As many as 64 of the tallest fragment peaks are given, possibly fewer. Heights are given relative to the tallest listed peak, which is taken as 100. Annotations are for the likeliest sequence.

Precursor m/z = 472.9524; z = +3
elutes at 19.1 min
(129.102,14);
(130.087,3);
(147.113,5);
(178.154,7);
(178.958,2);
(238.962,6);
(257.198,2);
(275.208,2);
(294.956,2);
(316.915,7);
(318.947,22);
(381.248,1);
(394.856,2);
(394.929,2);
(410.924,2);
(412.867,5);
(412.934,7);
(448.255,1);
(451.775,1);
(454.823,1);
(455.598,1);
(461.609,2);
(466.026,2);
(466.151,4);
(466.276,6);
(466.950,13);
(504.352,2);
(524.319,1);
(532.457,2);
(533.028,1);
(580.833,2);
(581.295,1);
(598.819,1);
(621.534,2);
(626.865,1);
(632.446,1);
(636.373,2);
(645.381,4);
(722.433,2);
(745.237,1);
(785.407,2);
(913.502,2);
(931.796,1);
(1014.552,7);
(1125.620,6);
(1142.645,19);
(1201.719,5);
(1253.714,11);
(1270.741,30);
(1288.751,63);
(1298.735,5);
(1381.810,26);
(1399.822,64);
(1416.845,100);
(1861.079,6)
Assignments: y1 +K = 147.113; y2 +K = 275.208; y4 +TK = 504.352; y5 +K = 632.446; y6++ +E = 381.248; y9 +FRH = 1201.719; y10 +S = 1288.751; b6 = 785.407; b7 +K = 913.502; b8 +T = 1014.552; b9 +K = 1142.645; b10 +K = 1270.741; y1-H2O = 129.102; y1-NH3 = 130.087; y2-H2O = 257.198; b9-NH3 = 1125.620; b10-NH3 = 1253.714; b10-H2O++ = 626.865; precursor-H2O+++ = 466.950; precursor = 1416.845
Plausible peptides:
1. KSFRHEKTKKK, 99%
Precursor error: -0.5 ppm | Share of listed intensity explained: 59% | Backbone bonds with an ion: 8 of 10 | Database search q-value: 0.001 | From protein: Nucleolar and coiled-body phosphoprotein 1 (NOLC1, Q14978) | Taxon: Homo sapiens | Measured neutral mass: 1415.835 Da

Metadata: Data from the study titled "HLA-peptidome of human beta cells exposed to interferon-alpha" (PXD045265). Source species: Homo sapiens. Sample conditions: strain: ECN90 beta-cell line; material: pancreatic beta cells; treatment: interferon-alpha; fraction: even HPLC fractions pool. The peptides were not produced by a protease digestion step. Instrument of acquisition: Q Exactive HF.